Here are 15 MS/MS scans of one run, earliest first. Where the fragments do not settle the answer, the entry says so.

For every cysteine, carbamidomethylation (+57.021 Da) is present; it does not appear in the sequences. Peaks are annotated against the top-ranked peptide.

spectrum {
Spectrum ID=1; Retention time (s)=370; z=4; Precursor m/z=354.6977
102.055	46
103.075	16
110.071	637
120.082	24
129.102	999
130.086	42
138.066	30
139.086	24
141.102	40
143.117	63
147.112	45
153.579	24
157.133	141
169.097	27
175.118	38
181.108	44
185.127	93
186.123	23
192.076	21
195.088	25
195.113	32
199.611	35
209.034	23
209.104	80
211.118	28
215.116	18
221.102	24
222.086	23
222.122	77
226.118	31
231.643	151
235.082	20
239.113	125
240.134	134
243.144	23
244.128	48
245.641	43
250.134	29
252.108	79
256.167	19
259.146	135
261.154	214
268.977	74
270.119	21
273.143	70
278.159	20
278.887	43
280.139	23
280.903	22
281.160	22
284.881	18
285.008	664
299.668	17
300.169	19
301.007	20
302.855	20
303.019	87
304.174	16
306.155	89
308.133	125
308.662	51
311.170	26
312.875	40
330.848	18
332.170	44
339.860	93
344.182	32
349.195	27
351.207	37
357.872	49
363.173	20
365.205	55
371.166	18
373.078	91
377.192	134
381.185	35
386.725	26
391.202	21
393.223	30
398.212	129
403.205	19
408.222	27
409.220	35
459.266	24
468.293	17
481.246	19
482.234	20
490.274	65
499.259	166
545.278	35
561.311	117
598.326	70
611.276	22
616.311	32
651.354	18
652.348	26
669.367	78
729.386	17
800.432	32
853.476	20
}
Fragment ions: 129.102 (y1-H2O), 110.071 (imm. H), 261.154 (y2), 499.259 (y4), 377.192 (internal PAHA), 240.134 (b2-H2O), 398.212 (y3), 561.311 (internal PAHALA), 306.155 (internal PAH), 669.367 (y6), 598.326 (y5), 273.143 (b5-H2O++), 490.274 (internal PAHAL), 365.205 (b7-H2O++), 308.662 (b6-H2O++), 244.128 (y2-NH3), 102.055 (a1), 147.112 (y1), 130.086 (y1-NH3), 545.278 (b5-H2O), 409.220 (internal AVTH), 381.185 (y3-NH3), 199.611 (y3++), 800.432 (b8-H2O), 616.311 (b6-H2O), 393.223 (internal AHAL), 250.134 (y4++), 408.222 (b4-H2O), 169.097 (b3-H2O++), 459.266 (b9++), 243.144 (y2-H2O), 280.139 (internal AHA), 482.234 (y4-NH3), 853.476 (y8), 481.246 (y4-H2O), 256.167 (internal ALA), 330.848 (y9+++), 651.354 (y6-H2O), 299.668 (y5++)
Putative peptide: EKPAHALAVTHNK [near certain, 99%]
Precursor mass error: -4.5 ppm | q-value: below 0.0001 | From protein: Lipoprotein (NITMOv2_4118, A0A0K2GHS3) | Residues: 91-103 | Organism: Nitrospira moscoviensis | Observed mass: 1414.762 Da

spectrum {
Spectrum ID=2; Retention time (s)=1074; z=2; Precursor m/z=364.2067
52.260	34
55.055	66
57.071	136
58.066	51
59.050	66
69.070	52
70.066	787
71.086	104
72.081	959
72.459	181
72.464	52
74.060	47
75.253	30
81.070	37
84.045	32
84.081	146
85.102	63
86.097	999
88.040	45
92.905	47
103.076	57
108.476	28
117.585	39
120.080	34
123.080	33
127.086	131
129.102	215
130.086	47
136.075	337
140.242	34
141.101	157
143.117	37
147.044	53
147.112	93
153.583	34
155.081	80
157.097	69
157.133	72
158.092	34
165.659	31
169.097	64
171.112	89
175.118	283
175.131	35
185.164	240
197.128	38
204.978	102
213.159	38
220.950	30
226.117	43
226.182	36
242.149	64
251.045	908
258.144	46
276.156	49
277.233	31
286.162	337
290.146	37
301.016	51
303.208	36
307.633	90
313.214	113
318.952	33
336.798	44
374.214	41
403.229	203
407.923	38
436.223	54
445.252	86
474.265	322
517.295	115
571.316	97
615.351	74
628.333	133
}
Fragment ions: 86.097 (imm. L/I), 72.081 (imm. V), 70.066 (imm. P), 286.162 (y5++), 474.265 (y4), 175.118 (y1), 129.102 (a2), 403.229 (y3), 141.101 (internal PA-CO), 628.333 (y6), 127.086 (internal GP-CO), 571.316 (y5), 155.081 (internal GP), 157.097 (b2), 169.097 (internal PA), 88.040 (imm. D), 226.117 (internal GPA), 290.146 (y2), 158.092 (y1-NH3)
Putative peptide: VGPALDR [near certain, 99%]
Precursor mass error: -4.9 ppm | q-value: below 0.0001 | From protein: Putative dihem cytochrome c (NITMOv2_0741, A0A0K2G990) | Residues: 266-272 | Organism: Nitrospira moscoviensis | Observed mass: 726.399 Da

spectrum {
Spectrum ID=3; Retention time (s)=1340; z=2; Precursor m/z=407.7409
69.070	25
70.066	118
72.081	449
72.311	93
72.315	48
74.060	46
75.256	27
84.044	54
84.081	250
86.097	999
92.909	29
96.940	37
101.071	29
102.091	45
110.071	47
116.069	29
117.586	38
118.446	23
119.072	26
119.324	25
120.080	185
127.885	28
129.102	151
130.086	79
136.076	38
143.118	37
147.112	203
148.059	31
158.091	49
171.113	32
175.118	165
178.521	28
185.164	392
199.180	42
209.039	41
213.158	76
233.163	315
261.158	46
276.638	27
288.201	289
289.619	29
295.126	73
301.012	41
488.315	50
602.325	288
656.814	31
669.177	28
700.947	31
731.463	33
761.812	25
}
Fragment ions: 86.097 (imm. L/I), 72.081 (imm. V), 185.164 (a2), 288.201 (y2), 602.325 (y5), 175.118 (y1), 213.158 (b2), 84.044 (imm. Q-NH3), 158.091 (y1-NH3), 143.118 (internal VA-CO), 171.113 (internal VA), 101.071 (imm. Q)
Putative peptide: LVAQDLR [toss-up, 60%]
Observed mass: 813.467 Da

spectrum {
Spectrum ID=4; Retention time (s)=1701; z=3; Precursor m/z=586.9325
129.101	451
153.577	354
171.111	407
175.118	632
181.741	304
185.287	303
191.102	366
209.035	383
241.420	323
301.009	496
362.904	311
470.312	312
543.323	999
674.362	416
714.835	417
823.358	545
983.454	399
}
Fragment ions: 543.323 (y5), 175.118 (y1), 823.358 (y15++), 714.835 (y13++), 674.362 (y6), 171.111 (b2), 983.454 (y9)
Putative peptide: IGCDDSKGHDMPASLR [very likely, 90%]
Precursor mass error: -3.9 ppm | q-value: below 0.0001 | From protein: Uncharacterized protein (NITMOv2_4046, A0A0K2GHK7) | Residues: 36-51 | Organism: Nitrospira moscoviensis | Observed mass: 1757.776 Da

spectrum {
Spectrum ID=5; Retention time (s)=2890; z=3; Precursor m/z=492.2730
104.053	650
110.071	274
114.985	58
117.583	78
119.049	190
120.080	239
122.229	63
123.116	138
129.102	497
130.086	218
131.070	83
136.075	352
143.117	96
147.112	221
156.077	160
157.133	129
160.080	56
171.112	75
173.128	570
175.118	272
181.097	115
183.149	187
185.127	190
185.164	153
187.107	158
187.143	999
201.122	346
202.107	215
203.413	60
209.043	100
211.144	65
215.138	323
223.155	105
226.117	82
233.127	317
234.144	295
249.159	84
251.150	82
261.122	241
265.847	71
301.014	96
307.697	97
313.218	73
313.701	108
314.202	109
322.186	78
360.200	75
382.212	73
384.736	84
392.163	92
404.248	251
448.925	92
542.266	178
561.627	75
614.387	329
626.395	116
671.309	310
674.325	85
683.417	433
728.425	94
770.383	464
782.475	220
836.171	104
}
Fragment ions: 104.053 (imm. M), 129.102 (y1-H2O), 136.075 (imm. Y), 614.387 (y6), 234.144 (y2), 404.248 (y4), 147.112 (y1), 130.086 (y1-NH3), 307.697 (y6++), 728.425 (y7), 392.163 (b3)
Putative peptide: MPYINKNPIGLSK [near certain, 99%]
Precursor mass error: -2.8 ppm | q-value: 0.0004 | From protein: Putative Cytochrome c (NITMOv2_0738, A0A0K2G8I9) | Residues: 145-157 | Organism: Nitrospira moscoviensis | Observed mass: 1473.797 Da

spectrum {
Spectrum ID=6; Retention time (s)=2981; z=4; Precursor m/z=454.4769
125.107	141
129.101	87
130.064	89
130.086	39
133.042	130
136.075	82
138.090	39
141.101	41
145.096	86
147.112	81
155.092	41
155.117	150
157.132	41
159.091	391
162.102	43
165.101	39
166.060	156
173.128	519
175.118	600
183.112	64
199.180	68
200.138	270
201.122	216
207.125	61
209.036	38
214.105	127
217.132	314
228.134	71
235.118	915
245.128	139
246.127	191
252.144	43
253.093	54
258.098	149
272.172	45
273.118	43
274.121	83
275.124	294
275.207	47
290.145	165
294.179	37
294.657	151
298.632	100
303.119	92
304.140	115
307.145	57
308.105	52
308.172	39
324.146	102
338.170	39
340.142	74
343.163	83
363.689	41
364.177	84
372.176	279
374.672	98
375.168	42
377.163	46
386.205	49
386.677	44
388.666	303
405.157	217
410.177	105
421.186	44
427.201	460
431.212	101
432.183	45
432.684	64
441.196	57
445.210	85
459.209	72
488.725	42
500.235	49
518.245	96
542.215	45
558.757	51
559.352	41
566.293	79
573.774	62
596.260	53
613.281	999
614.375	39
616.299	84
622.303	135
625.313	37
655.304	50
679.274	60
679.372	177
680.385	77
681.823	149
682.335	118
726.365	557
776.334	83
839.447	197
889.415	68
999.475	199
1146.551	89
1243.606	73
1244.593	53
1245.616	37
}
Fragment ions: 613.281 (y4), 235.118 (internal PH), 175.118 (y1), 726.365 (y5), 173.128 (a2), 427.201 (y3), 159.091 (imm. W), 217.132 (internal PF-CO), 275.124 (internal HH), 372.176 (internal PHH), 405.157 (internal PFC), 201.122 (b2), 999.475 (y7), 839.447 (y6), 246.127 (internal CI-CO), 290.145 (y2), 681.823 (y10-H2O++), 245.128 (internal PF), 622.303 (y9++), 133.042 (imm. C(cam)), 214.105 (y3++), 410.177 (y3-NH3), 324.146 (internal WH), 298.632 (y4-NH3++), 518.245 (internal PFCI), 1146.551 (y8), 616.299 (internal PHHPF), 274.121 (internal CI), 1243.606 (y9), 459.209 (internal SPHH), 183.112 (b2-H2O), 573.774 (y8++), 307.145 (y4++), 253.093 (internal HD), 596.260 (y4-NH3), 308.105 (internal FC), 542.215 (internal HPFC), 421.186 (internal FCI), 273.118 (y2-NH3), 488.725 (b8++), 363.689 (y5++)
Putative peptide: LSPHHPFCIIWHDR [near certain, 99%]
Precursor mass error: -2.7 ppm | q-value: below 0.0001 | From protein: DHHA1 domain-containing protein (NITMOv2_4288, A0A0K2GI92) | Residues: 216-229 | Organism: Nitrospira moscoviensis | Observed mass: 1813.878 Da

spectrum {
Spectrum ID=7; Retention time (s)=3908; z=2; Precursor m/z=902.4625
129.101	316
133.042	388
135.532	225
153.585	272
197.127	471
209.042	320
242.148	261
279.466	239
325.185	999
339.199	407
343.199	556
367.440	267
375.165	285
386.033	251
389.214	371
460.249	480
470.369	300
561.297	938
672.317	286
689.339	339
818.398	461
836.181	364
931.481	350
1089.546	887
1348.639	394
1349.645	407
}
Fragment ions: 325.185 (b4-H2O), 561.297 (y5), 1089.546 (y10), 343.199 (b4), 460.249 (y4), 818.398 (y7), 1349.645 (y12 13C), 1348.639 (y12), 133.042 (imm. C(cam)), 389.214 (y3), 931.481 (y8), 129.101 (y1-H2O), 375.165 (internal TLC), 242.148 (b3)
Putative peptide: AAVTLCVSALEQTANQK [near certain, 99%]
Precursor mass error: -5.1 ppm | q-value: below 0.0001 | From protein: Proteasome subunit alpha (prcA, A0A0K2GH61) | Residues: 180-196 | Organism: Nitrospira moscoviensis | Observed mass: 1802.910 Da

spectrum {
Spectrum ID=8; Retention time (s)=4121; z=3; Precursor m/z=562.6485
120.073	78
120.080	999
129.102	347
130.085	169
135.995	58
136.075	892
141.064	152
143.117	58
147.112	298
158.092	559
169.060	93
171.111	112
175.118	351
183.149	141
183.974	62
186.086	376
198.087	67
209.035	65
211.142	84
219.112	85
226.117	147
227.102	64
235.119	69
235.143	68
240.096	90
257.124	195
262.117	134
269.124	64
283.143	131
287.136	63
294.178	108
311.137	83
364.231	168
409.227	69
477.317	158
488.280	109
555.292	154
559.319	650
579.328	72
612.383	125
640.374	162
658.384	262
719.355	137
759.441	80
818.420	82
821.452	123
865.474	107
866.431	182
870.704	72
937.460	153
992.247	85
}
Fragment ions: 136.075 (imm. Y), 559.319 (y5), 158.092 (y1-NH3), 175.118 (y1), 658.384 (y6), 364.231 (b3), 640.374 (b5), 477.317 (b4), 612.383 (a5), 821.452 (y7), 488.280 (y4), 287.136 (y2-NH3)
Putative peptide: LLHLYPQYVAAIER [near certain, 99%]
Precursor mass error: -3.8 ppm | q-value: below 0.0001 | From protein: DUF86 domain-containing protein (NITMOv2_2742, A0A0K2GEW4) | Residues: 124-137 | Organism: Nitrospira moscoviensis | Observed mass: 1684.924 Da

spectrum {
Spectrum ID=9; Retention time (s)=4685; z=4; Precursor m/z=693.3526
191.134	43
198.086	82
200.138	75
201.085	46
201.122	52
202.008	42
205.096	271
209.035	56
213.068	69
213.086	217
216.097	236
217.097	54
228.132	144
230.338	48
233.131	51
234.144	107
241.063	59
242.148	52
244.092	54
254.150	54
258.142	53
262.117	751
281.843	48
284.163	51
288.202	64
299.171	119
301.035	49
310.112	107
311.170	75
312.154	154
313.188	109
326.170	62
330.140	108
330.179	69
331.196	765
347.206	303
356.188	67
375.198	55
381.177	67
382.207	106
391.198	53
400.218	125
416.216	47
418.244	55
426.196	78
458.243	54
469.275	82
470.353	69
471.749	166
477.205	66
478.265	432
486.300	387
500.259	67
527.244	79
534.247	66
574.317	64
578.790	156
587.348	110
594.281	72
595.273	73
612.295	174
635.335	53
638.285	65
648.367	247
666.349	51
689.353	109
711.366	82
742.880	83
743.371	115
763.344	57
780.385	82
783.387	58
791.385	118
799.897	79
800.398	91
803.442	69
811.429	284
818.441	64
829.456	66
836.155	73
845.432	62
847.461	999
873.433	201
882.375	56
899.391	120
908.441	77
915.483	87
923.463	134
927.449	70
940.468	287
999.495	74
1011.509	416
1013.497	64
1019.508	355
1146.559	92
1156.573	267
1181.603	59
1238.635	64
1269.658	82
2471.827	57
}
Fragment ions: 847.461 (y7), 486.300 (y4), 1019.508 (y9), 1156.573 (y10), 873.433 (y15++), 612.295 (b6), 578.790 (y10++), 312.154 (internal PDV), 400.218 (b4), 791.385 (y14-NH3++), 587.348 (y5), 330.140 (internal NSQ), 310.112 (internal HGD), 382.207 (b4-H2O), 800.398 (y14++ 13C), 742.880 (y13++), 469.275 (y4-NH3), 780.385 (b8-H2O), 711.366 (b7), 1269.658 (y11), 527.244 (internal PDVSQ), 799.897 (y14++), 426.196 (internal NPDV), 908.441 (b9-H2O), 595.273 (b6-NH3), 594.281 (b6-H2O), 477.205 (internal FNSQ), 829.456 (y7-H2O), 288.202 (y2), 635.335 (y11++)
Putative peptide: LATNPDVSQVFNSQIHGDPYTPTLR [very likely, 90%]
Precursor mass error: +3.3 ppm | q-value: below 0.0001 | From protein: Plastocyanin-like domain-containing protein (NITMOv2_3660, A0A0K2GHG0) | Residues: 1080-1104 | Organism: Nitrospira moscoviensis | Observed mass: 2769.381 Da
Likely interfering peptide: FGGLAEYGIFPSK (2+, m/z 693.36): 205.096 (b2), 234.144 (y2), 262.117 (b3), 331.196 (y3), 375.198 (b4), 478.265 (y4), 648.367 (y6), 811.429 (y7), 940.468 (y8), 1011.509 (y9), 1238.635 (y12)

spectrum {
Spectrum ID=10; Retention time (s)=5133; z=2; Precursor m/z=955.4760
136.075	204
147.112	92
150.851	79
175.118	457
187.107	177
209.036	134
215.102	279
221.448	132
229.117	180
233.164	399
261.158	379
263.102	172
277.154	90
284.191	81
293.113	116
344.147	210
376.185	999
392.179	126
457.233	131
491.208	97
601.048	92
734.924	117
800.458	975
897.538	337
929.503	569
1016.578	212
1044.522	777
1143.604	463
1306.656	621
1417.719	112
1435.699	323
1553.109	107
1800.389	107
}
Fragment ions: 376.185 (b3), 800.458 (y7), 1044.522 (y9), 1306.656 (y11), 929.503 (y8), 1143.604 (y10), 175.118 (y1), 233.164 (a2), 261.158 (b2), 1435.699 (y12), 215.102 (internal DV), 136.075 (imm. Y), 229.117 (internal VE), 187.107 (internal DV-CO), 263.102 (internal FD), 392.179 (internal VEY), 293.113 (internal EY), 491.208 (internal FDVE)
Putative peptide: LFDVEYVDEPSQSLIR [near certain, 99%]
Precursor mass error: -5.0 ppm | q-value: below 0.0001 | From protein: Glutathionylspermidine synthase pre-ATP-grasp-like domain-containing protein (NITMOv2_4077, A0A0K2GHR0) | Residues: 425-440 | Organism: Nitrospira moscoviensis | Observed mass: 1908.937 Da

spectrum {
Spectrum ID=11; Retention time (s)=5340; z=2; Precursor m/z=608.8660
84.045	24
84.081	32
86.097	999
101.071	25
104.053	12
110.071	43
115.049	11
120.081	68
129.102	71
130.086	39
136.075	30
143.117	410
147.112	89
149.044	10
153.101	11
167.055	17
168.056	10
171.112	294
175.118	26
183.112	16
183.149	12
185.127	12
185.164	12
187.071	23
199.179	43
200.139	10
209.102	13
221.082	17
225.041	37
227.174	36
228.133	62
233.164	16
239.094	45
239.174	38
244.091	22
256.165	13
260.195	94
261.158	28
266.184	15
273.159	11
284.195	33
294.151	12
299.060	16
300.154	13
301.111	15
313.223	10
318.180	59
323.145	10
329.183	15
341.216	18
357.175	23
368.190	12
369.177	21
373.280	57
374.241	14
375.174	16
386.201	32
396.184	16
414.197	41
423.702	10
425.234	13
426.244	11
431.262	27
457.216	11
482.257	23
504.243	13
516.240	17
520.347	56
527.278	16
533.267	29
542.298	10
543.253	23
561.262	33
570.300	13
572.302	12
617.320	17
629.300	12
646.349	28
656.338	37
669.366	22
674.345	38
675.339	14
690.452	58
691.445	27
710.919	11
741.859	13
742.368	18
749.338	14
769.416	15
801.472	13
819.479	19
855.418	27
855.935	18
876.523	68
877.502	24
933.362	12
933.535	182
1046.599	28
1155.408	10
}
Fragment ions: 86.097 (imm. L/I), 143.117 (a2), 171.112 (b2), 933.535 (y9), 260.195 (y2), 147.112 (y1), 129.102 (y1-H2O), 120.081 (imm. F), 876.523 (y8), 228.133 (internal LGG), 318.180 (internal GLF), 690.452 (y6), 373.280 (y3), 520.347 (y4), 199.179 (internal LL-CO), 130.086 (y1-NH3), 227.174 (internal LL), 284.195 (b3), 84.081 (imm. K-NH3), 261.158 (internal LF), 431.262 (internal GLFI), 84.045 (imm. E-H2O), 187.071 (internal GE), 357.175 (internal LGGE), 244.091 (internal GGE), 341.216 (b4), 233.164 (internal LF-CO), 527.278 (b6), 301.111 (internal GGEG), 266.184 (b3-H2O), 374.241 (internal LFI), 300.154 (internal EGL), 115.049 (internal GG), 153.101 (b2-H2O), 313.223 (a4)
Putative peptide: GLLGGEGLFILK [near certain, 99%]
Precursor mass error: -4.3 ppm | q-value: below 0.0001 | From protein: TIGR00266 family protein (NITMOv2_4561, A0A0K2GJ25) | Residues: 123-134 | Organism: Nitrospira moscoviensis | Observed mass: 1215.717 Da

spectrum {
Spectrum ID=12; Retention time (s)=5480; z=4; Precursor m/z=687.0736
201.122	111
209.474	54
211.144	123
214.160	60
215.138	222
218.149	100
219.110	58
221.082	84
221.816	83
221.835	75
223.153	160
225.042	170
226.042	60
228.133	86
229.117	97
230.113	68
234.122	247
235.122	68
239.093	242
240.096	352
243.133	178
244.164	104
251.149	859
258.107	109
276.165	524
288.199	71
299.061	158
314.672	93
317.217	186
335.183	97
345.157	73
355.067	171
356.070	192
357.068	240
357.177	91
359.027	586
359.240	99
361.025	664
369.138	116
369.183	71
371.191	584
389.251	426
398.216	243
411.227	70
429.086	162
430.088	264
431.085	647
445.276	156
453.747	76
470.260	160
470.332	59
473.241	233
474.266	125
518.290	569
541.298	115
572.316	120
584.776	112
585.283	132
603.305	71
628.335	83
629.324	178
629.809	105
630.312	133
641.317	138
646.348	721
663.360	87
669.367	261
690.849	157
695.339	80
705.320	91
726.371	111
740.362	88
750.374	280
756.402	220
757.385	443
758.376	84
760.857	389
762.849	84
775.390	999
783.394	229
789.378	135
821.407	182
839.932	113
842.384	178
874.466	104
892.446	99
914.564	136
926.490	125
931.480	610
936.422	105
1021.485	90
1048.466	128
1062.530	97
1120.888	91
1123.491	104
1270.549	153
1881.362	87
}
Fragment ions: 775.390 (y6), 251.149 (b2), 646.348 (y5), 931.480 (y8), 371.191 (internal QEI), 518.290 (y4), 276.165 (y2), 757.385 (y6-H2O), 389.251 (y3), 760.857 (b12++), 398.216 (b3), 473.241 (internal PLFD), 842.384 (b13++), 629.324 (y5-NH3), 223.153 (a2), 630.312 (b10++ 13C), 1048.466 (b8), 936.422 (b15++), 629.809 (b10++), 874.466 (y7), 1062.530 (y9), 314.672 (y5-H2O++), 357.177 (internal VEQ), 758.376 (y6-NH3), 628.335 (y5-H2O)
Putative peptide: IHFYDKDEPLFDYMGVEQEITR [near certain, 99%]
Precursor mass error: -5.1 ppm | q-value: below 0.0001 | From protein: Ribonuclease G (rng, A0A0K2G8M1) | Residues: 270-291 | Organism: Nitrospira moscoviensis | Observed mass: 2744.265 Da

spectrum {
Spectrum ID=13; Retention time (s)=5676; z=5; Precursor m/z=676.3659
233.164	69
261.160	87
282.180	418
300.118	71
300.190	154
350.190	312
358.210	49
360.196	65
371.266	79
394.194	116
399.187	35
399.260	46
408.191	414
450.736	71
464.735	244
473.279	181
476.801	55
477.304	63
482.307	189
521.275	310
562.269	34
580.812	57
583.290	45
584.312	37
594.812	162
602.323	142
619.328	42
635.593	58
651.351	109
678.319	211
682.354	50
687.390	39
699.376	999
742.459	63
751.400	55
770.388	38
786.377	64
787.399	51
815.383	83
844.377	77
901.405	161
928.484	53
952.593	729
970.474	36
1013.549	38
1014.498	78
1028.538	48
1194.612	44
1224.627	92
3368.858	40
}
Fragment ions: 699.376 (y6), 408.191 (b8++), 350.190 (y6++), 521.275 (b10++), 464.735 (b9++), 678.319 (b7), 473.279 (y4), 594.812 (b11++), 602.323 (y5), 651.351 (b12++), 261.160 (internal LF), 815.383 (b8), 300.118 (internal PSD), 233.164 (internal LF-CO), 360.196 (y3), 928.484 (b18++), 682.354 (y6-NH3), 619.328 (b18+++), 1013.549 (b20++), 584.312 (y5-H2O), 399.187 (b8-H2O++)
Putative peptide: HGPVATDHILFIAAGAFHVAKPSDLIPELQGR [very likely, 90%]
Precursor mass error: -3.3 ppm | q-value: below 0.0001 | From protein: ATP-dependent protease ATPase subunit HslU (hslU, A0A0K2G716) | Residues: 316-347 | Organism: Nitrospira moscoviensis | Observed mass: 3376.793 Da
Likely interfering peptide: ISVVPLFIPPLR (2+, m/z 675.93): 300.190 (b3), 399.260 (b4), 482.307 (y4), 742.459 (y6), 952.593 (y8)

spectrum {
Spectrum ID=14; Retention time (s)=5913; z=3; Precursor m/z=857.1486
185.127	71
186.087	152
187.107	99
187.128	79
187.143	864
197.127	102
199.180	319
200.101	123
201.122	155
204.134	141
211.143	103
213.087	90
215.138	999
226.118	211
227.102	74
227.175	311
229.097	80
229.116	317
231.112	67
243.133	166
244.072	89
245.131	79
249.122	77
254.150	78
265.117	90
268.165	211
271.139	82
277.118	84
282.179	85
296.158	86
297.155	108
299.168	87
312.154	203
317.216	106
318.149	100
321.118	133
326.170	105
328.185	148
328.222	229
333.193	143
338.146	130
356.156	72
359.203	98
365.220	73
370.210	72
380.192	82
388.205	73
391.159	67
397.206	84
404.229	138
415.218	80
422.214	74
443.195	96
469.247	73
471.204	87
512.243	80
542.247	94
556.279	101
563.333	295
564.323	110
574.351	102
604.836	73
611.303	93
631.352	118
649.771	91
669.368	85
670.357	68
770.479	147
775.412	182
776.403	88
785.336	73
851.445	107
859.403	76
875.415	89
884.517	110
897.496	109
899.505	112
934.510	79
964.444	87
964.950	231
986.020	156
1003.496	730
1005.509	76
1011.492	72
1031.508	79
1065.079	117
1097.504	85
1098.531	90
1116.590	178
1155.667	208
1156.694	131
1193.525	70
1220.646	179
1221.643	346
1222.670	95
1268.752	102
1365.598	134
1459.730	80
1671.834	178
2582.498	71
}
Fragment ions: 229.116 (b2), 201.122 (a2), 328.185 (b3), 1065.079 (y20++), 899.505 (y9), 884.517 (b16++), 1268.752 (y12)
Putative peptide: DLVIPEVDAVIHQLKPGMVSAPIK [very likely, 90%]
Precursor mass error: -4.3 ppm | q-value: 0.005 | From protein: peptidylprolyl isomerase (NITMOv2_4628, A0A0K2GJH1) | Residues: 199-222 | Organism: Nitrospira moscoviensis | Observed mass: 2568.424 Da
Likely interfering peptide: ATLEIAAQVPDVMIIPMPDYRPK (3+, m/z 856.79): 415.218 (b4), 563.333 (y4), 775.412 (y6), 1003.496 (y8), 1116.590 (y9)

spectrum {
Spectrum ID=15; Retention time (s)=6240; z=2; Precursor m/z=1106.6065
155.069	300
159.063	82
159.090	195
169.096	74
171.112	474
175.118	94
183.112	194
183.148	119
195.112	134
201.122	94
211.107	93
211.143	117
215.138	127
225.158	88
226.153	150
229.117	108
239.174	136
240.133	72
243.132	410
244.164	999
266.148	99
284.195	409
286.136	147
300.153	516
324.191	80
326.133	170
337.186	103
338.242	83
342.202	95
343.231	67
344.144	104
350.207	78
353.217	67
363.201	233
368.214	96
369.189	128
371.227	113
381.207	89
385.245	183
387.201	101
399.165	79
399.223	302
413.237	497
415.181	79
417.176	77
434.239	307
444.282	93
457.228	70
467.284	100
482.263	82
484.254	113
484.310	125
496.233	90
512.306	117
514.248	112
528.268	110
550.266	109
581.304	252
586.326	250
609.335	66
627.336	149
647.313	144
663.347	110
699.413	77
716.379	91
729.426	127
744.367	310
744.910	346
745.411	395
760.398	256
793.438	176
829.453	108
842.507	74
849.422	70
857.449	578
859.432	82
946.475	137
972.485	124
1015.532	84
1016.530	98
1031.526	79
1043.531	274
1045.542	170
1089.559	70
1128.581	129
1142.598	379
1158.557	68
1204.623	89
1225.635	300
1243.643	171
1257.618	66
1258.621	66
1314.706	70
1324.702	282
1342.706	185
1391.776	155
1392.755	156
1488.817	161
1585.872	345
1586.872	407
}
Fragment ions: 244.164 (y2), 300.153 (internal GLE), 413.237 (b4), 171.112 (b2), 284.195 (b3), 1586.872 (y14 13C), 745.411 (y13++ 13C), 744.910 (y13++), 1585.872 (y14), 434.239 (internal PPPAA), 399.223 (internal GLEV), 581.304 (internal PPPAAF), 363.201 (internal PPPA), 159.090 (imm. W), 385.245 (a4), 793.438 (y14++), 326.133 (internal EVD-H2O), 1488.817 (y13), 1391.776 (y12), 226.153 (y2-H2O), 627.336 (b6), 647.313 (internal PPAAFY), 369.189 (internal WVT-H2O), 729.426 (y6), 484.310 (a5), 512.306 (b5), 484.254 (internal PPAAF), 663.347 (internal PAAFYI), 550.266 (internal PAAFY), 344.144 (internal EVD), 337.186 (internal PPAA), 387.201 (internal WVT), 266.148 (internal PPA), 342.202 (internal LEV), 444.282 (y4), 324.191 (internal LEV-H2O), 842.507 (y7), 240.133 (internal PAA), 457.228 (internal LEVD), 343.231 (y3)
Putative peptide: LGLEVDPPPAAFYIWVTVPK [near certain, 99%]
Precursor mass error: +0.2 ppm | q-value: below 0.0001 | From protein: Aminotransferase (dapL, A0A0K2G7A0) | Residues: 316-335 | Organism: Nitrospira moscoviensis | Observed mass: 2211.198 Da

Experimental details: Species: Nitrospira moscoviensis. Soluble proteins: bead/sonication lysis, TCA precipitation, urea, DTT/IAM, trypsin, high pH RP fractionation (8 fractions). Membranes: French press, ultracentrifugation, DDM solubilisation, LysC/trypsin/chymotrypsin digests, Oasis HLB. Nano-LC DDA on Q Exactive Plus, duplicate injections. Sample conditions: run type: fraction series; strain: M-1; genome: NZ_CP011801.1; material: cells; medium: NOB mineral salts medium with nitrite; setting: membrane bioreactor, steady state; extract: soluble protein fraction, high pH reversed-phase fractionated; fraction: high pH fraction 8. Proteins were proteolysed with trypsin.